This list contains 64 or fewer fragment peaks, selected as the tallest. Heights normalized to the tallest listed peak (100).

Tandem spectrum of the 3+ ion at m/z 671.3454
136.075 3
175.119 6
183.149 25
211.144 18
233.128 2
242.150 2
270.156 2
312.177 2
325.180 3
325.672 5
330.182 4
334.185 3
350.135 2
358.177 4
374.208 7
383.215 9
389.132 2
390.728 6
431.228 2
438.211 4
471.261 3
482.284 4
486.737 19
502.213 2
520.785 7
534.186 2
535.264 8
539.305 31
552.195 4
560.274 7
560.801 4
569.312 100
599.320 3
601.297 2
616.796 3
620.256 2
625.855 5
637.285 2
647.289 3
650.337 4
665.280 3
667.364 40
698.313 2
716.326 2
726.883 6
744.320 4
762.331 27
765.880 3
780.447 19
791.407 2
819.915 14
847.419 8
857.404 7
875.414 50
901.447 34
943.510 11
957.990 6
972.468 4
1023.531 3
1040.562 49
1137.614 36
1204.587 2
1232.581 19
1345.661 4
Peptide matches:
* PLYGESDLPPYIQGVAHR (prob. 0.99)
Precursor error: -1.0 ppm; Bonds covered: 16 of 17
Explained peaks: 569.31 [y10++], 875.41 [b8], 1040.56 [y9], 667.36 [y6], 1137.61 [y10], 901.45 [y16++], 539.31 [y5], 762.33 [b7], 183.15 [a2], 1232.58 [b11], 780.45 [y7], 211.14 [b2], 819.92 [y15++], 943.51 [y8], 383.22 [y3], 847.42 [a8], 857.40 [b8-H2O], 374.21 [b3], 520.79 [y9++], 560.27 [b5], 726.88 [y13++], 390.73 [y7++], 957.99 [y17++], 175.12 [y1], 625.86 [y11++], 325.67 [y6-NH3++], 972.47 [b9], 482.28 [y4], 650.34 [y6-NH3], 1345.66 [b12], 744.32 [b7-H2O], 358.18 [int(PPY)], 560.80 [y10-NH3++], 334.19 [y6++], 136.08 [imm Y], 599.32 [int(PPYIQ)], 471.26 [int(LPPY)], 1023.53 [y9-NH3], 312.18 [y2], 601.30 [y16+++], 270.16 [y5++], 431.23 [b4], 242.15 [int(IQ)], 350.14 [int(YGE)], 791.41 [y14++], 389.13 [int(GESD)], 1204.59 [a11]

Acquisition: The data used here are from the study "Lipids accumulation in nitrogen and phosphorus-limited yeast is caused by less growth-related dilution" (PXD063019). The study covers Yarrowia lipolytica and Rhodotorula toruloides. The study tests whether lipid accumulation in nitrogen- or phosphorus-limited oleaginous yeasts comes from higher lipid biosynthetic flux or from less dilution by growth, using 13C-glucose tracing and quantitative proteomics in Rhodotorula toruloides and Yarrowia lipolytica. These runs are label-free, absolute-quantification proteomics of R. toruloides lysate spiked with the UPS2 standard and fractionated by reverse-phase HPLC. The digest was prepared with trypsin. Fragmentation was carried out by HCD.